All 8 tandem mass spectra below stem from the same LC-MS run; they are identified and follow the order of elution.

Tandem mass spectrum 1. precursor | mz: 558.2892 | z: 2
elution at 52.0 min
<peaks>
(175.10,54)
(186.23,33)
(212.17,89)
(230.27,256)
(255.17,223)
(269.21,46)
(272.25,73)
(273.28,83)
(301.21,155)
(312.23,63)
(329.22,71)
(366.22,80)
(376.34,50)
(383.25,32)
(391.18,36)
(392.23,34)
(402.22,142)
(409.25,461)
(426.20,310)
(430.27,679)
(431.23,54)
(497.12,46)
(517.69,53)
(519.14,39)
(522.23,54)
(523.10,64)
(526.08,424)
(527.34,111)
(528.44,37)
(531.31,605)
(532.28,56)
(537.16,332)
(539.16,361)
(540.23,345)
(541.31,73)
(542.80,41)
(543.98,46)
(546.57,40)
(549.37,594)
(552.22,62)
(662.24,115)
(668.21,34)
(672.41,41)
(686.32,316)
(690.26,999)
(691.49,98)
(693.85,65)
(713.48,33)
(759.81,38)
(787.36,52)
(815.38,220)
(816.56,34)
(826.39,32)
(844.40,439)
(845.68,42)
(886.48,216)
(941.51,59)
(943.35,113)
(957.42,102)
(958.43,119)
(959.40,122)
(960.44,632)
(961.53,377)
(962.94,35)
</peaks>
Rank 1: (tmt)-AEEMPGPR (secure, 99%)
Fragment annotation: 175.10 = y1, 255.17 = y2-NH3, 272.25 = y2, 273.28 = a1, 301.21 = b1, 312.23 = y3-NH3, 329.22 = y3, 402.22 = a2, 409.25 = y4-NH3, 426.20 = y4, 430.27 = b2, 431.23 = b2 isotope, 531.31 = a3, 549.37 = parent-H2O 2+, 672.41 = b4-H2O, 686.32 = y6, 690.26 = b4, 787.36 = b5, 815.38 = y7, 816.56 = y7 isotope, 826.39 = b6-H2O, 844.40 = b6, 941.51 = b7

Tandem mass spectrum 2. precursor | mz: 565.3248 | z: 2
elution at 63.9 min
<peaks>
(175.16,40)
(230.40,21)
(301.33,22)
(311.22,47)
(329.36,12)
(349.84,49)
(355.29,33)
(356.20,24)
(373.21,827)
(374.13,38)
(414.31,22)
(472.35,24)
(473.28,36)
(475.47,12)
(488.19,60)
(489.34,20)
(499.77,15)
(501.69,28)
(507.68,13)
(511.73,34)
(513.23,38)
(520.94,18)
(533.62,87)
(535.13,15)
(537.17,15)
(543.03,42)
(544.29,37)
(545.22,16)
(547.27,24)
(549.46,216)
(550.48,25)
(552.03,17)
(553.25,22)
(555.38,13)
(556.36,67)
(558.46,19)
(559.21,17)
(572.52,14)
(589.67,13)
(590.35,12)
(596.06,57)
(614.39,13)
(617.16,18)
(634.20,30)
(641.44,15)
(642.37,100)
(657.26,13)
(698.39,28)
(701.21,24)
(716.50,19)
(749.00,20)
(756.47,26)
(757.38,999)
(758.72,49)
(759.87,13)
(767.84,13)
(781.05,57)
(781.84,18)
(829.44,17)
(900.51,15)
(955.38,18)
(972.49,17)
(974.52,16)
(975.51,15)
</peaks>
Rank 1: (tmt)-ALVEDPTR (secure, 99%)
Fragment annotation: 175.16 = y1, 373.21 = y3, 374.13 = y3 isotope, 414.31 = b2, 488.19 = y4, 489.34 = y4 isotope, 513.23 = b3, 556.36 = parent-H2O 2+, 642.37 = b4, 698.39 = y6-H2O, 757.38 = b5

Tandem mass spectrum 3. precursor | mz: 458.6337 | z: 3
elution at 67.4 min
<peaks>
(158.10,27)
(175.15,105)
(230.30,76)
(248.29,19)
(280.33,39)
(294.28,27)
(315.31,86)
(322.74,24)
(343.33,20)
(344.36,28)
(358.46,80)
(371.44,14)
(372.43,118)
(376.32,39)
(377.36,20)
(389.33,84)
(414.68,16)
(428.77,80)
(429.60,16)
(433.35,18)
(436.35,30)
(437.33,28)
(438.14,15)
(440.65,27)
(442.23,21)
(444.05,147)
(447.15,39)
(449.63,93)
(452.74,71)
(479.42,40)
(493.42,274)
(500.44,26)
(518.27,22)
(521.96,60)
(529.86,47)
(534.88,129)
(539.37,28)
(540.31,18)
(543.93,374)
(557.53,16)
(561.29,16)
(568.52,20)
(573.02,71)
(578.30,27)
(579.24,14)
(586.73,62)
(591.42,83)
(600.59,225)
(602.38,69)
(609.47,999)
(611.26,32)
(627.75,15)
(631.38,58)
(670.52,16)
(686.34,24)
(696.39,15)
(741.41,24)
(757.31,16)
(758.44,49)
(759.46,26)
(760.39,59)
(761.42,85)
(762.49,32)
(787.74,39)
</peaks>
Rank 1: (tmt)-K(tmt)GVIETLR (secure, 99%)
Fragment annotation: 175.15 = y1, 372.43 = b3 2+, 389.33 = y3, 428.77 = b4 2+, 493.42 = b5 2+, 518.27 = y4, 534.88 = b6-H2O 2+, 543.93 = b6 2+, 591.42 = b7-H2O 2+, 600.59 = b7 2+, 631.38 = y5

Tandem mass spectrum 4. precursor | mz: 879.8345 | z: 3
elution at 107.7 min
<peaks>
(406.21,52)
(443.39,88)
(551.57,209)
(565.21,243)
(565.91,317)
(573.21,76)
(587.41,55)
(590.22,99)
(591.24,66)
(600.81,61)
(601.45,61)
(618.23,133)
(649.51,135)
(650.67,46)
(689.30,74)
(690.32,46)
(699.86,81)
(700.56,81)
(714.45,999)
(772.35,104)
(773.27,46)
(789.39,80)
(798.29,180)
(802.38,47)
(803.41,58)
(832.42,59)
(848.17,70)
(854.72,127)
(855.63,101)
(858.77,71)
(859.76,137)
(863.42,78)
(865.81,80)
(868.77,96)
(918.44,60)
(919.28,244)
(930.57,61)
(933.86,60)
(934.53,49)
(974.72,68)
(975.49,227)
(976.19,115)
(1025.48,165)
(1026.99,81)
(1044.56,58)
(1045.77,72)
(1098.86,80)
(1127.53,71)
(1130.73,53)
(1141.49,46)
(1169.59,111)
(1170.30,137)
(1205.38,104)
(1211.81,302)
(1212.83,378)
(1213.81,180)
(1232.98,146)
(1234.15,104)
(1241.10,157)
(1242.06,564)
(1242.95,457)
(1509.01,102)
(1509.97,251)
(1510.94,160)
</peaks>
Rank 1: (tmt)-AGGTAANK(tmt)PAEPALQIVFGPGGR (secure, 99%)
Fragment annotation: 443.39 = y5, 565.21 = b8 2+, 573.21 = y6-NH3, 587.41 = b5, 590.22 = y6, 649.51 = b10 2+, 689.30 = y7, 772.35 = b7, 773.27 = b7 isotope, 798.29 = b13 2+, 802.38 = y8, 854.72 = b14 2+, 918.44 = b15 2+, 930.57 = y9, 933.86 = y16 2+, 975.49 = b16 2+, 1169.59 = y22 2+, 1211.81 = y12, 1509.01 = y15

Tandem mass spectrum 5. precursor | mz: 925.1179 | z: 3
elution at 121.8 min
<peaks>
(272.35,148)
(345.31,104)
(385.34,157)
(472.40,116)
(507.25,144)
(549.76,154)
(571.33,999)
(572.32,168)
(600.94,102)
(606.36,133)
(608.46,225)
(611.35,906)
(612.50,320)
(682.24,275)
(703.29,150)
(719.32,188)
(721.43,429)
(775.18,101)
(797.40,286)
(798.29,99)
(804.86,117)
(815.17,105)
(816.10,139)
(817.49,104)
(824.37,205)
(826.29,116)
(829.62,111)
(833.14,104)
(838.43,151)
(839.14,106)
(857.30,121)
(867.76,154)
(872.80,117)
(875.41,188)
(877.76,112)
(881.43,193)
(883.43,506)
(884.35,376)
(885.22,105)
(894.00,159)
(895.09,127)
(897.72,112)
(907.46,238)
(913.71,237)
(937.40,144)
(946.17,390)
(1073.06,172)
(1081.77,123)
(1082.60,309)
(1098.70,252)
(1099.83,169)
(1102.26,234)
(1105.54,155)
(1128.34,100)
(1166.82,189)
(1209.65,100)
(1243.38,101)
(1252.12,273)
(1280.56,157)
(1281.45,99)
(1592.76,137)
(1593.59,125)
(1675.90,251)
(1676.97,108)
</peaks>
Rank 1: (tmt)-ELVPGSAPGETC(cam)M(ox)TPGFDAPELPR (probable, 90%)
Fragment annotation: 272.35 = y2, 385.34 = y3, 472.40 = b2, 549.76 = y10 2+, 571.33 = b3, 572.32 = b3 isotope, 611.35 = y5, 612.50 = y5 isotope, 682.24 = y6, 797.40 = y7, 798.29 = y7 isotope, 804.86 = y14 2+, 829.62 = b14-H2O 2+, 838.43 = b14 2+, 883.43 = b7, 897.72 = y16 2+, 946.17 = y17 2+, 1073.06 = b19-H2O 2+, 1098.70 = y10, 1099.83 = y10 isotope, 1102.26 = y21 2+, 1675.90 = b14, 1676.97 = b14 isotope

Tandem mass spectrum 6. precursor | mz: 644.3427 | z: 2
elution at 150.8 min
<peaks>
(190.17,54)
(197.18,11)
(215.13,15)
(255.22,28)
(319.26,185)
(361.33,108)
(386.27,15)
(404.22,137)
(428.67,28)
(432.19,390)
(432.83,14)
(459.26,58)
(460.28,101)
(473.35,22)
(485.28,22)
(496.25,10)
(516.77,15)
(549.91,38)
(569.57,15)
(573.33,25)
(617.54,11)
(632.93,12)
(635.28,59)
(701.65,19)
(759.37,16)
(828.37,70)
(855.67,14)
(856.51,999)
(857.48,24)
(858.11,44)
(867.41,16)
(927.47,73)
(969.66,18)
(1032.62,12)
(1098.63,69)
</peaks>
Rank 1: (ac)-M(ox)EIPWIVSVR (secure, 99%)
Fragment annotation: 190.17 = b1, 319.26 = b2, 361.33 = y3, 404.22 = a3, 428.67 = y7 2+, 432.19 = b3, 460.28 = y4, 485.28 = y8 2+, 549.91 = y9 2+, 573.33 = y5, 635.28 = parent-H2O 2+, 828.37 = b6, 856.51 = y7, 857.48 = y7 isotope, 927.47 = b7, 1098.63 = y9

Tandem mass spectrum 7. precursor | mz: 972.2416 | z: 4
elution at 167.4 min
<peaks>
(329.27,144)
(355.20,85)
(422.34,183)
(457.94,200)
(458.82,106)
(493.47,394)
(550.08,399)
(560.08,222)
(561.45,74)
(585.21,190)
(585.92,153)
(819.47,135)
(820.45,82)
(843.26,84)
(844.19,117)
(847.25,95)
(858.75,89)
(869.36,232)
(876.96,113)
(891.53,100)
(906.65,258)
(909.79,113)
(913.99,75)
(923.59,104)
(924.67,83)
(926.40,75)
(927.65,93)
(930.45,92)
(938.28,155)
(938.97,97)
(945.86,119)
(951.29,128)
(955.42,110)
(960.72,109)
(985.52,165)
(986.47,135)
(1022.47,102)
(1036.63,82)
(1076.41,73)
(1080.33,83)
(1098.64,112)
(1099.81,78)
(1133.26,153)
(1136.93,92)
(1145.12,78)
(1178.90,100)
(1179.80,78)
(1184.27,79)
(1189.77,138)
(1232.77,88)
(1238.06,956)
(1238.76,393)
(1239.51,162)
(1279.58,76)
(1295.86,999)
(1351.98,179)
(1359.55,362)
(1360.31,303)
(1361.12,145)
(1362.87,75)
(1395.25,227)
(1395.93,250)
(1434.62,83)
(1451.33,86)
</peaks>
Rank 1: (tmt)-QMAPADAALAQDPILEIDDFVM(ox)HQPLYLNASSR (probable, 90%)
Fragment annotation: 493.47 = b8 2+, 550.08 = b9 2+, 843.26 = b6, 906.65 = y23 3+ or y8-NH3, 923.59 = y8, 930.45 = y24 3+, 955.42 = y16 2+, 985.52 = b8, 1076.41 = y18 2+, 1098.64 = b9, 1099.81 = b9 isotope, 1238.06 = y21 2+, 1279.58 = b11-H2O, 1359.55 = y23 2+, 1451.33 = y25 2+

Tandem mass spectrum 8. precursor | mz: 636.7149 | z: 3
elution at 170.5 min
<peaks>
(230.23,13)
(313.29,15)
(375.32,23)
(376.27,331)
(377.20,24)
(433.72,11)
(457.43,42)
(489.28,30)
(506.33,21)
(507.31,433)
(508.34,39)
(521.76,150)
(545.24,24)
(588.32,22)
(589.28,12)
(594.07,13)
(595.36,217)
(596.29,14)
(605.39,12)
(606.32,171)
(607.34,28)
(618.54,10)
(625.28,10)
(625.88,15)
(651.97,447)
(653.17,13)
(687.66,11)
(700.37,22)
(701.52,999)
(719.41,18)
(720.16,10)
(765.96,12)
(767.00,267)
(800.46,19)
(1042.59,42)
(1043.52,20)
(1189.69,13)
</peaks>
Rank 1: (tmt)-LSLQEIEFLVMK(tmt) (secure, 99%)
Fragment annotation: 376.27 = y1, 377.20 = y1 isotope, 457.43 = b6 2+, 507.31 = y2, 508.34 = y2 isotope, 521.76 = b7 2+, 588.32 = y3-H2O, 595.36 = b8 2+, 606.32 = y3, 607.34 = y3 isotope, 651.97 = b9 2+, 701.52 = b10 2+, 767.00 = b11 2+, 800.46 = b5, 1042.59 = b7, 1043.52 = b7 isotope, 1189.69 = b8

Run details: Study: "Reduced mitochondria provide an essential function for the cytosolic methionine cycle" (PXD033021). The sample was sourced from Paratrimastix pyriformis. Experimental condition: material: cells; tmt channels: differential centrifugation subcellular fractions (LOPIT). enzyme=trypsin. Instrument and fragmentation method: Orbitrap Fusion, CID. Fragments were measured at unit resolution, so match them within 0.5 m/z.